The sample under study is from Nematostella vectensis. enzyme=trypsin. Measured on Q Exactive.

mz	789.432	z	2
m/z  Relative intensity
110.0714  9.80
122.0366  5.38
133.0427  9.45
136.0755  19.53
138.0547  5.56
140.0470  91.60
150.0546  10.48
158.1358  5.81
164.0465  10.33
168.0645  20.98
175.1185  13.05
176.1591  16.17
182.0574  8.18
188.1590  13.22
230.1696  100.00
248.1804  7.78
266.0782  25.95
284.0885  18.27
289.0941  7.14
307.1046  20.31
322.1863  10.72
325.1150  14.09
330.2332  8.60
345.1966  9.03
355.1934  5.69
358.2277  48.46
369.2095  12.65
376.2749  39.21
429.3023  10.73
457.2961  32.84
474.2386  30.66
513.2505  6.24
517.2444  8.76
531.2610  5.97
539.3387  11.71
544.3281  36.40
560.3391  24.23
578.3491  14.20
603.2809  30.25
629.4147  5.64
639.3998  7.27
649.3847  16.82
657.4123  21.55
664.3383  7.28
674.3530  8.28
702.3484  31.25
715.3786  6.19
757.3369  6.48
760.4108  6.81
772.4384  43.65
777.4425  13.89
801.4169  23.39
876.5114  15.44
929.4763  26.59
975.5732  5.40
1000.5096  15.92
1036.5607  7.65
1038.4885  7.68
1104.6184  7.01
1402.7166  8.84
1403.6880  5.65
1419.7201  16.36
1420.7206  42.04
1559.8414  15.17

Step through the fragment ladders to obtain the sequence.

Precursor m/z 789.432 at 2+ works out to 1576.849 Da neutral mass.

With water plus a proton (19.018) as the starting point, the y ladder from the C-terminus reads:
y1 376.2749: +357.2571 = K(+229.16)
y 578.3491: +202.0742 = a gap that could be A + M, or D + S
y 649.3847: +71.0356 = A
y 777.4425: +128.0578 = Q
y 876.5114: +99.0689 = V
y 975.5732: +99.0618 = V
y 1104.6184: +129.0452 = E
Interval from the last y ion to the full peptide (MH+): 473.24 = a gap that could be D + E, or M(+15.99) + P, after taking off the terminal +229.16

b ions read from the N-terminal end; the starting point is a proton (1.007):
b2 474.2386: +473.2313 = a gap that could be D + E, or M(+15.99) + P, after taking off the terminal +229.16
b3 603.2809: +129.0423 = E
b4 702.3484: +99.0675 = V
b5 801.4169: +99.0685 = V
b6 929.4763: +128.0594 = Q
b7 1000.5096: +71.0333 = A
How far from the last b ion to MH+ minus water? 559.34 = residues not identified by this step

What the steps support is [gap 473.2313]EVVQA[gap 202.0742]K[TMT6plex]; they leave the rest open.

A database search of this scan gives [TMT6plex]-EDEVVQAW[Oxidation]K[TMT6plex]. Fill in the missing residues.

Gap 473.2313 -> [TMT6plex]-ED (473.232)
Gap 202.0742 -> W[Oxidation] (202.074)
Calculated mass 1576.850 Da; observed 1576.849 Da.

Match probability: 0.90
Annotated peaks: {"376.2749": "y1+", "578.3491": "y2+", "649.3847": "y3+", "777.4425": "y4+", "876.5114": "y5+", "975.5732": "y6+", "1104.6184": "y7+", "474.2386": "b2+", "603.2809": "b3+", "702.3484": "b4+", "801.4169": "b5+", "929.4763": "b6+", "1000.5096": "b7+", "560.3391": "y2-H2O+", "760.4108": "y4-NH3+", "674.3530": "a4+", "230.1696": "cleaved tag"}